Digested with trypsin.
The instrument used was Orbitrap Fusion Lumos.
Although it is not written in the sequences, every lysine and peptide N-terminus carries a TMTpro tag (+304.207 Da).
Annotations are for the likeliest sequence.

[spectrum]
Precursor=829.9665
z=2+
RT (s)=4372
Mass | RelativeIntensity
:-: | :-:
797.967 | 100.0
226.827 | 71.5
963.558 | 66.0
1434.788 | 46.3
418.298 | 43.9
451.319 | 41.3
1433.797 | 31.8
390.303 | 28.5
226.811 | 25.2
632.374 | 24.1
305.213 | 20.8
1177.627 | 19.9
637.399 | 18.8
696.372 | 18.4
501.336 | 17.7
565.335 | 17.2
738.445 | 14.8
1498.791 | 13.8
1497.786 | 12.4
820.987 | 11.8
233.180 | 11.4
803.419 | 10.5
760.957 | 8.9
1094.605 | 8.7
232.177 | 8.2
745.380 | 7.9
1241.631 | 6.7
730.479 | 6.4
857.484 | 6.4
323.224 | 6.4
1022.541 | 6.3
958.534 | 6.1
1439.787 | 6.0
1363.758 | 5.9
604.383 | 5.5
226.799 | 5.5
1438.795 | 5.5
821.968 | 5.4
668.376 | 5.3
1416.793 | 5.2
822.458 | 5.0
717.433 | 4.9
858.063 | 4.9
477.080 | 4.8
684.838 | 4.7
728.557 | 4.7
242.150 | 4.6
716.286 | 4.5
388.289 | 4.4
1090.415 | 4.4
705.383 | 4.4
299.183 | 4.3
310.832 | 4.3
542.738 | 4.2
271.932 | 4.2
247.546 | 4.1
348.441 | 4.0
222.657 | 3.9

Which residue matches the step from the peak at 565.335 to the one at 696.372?
The gap amounts to 131.037; the matching residue is methionine (M) at residue mass 131.040.

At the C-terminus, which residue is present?
Lysine, written K.

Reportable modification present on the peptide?
Yes. Modification(s): oxidation on M2.

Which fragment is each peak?
ion	m/z
y1 +K	451.319
y2 +W	637.399
y3 +T	738.445
y5 +PQ	963.558
y6 +M	1094.605
y7 +M(+15.99)	1241.631
b1 +I	418.298
b2 +M(+15.99)	565.335
b3 +M	696.372
b6 +PQT	1022.541
y7-CH4SO	1177.627
b2-CH4SO	501.336
b3-CH4SO	632.374
b5-CH4SO	857.484
b6-CH4SO	958.534
a1	390.303
a3	668.376
p-CH4SO++	797.967
tag ion	305.213

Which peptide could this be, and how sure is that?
{"IM(+15.99)MPQTWK": "99%"}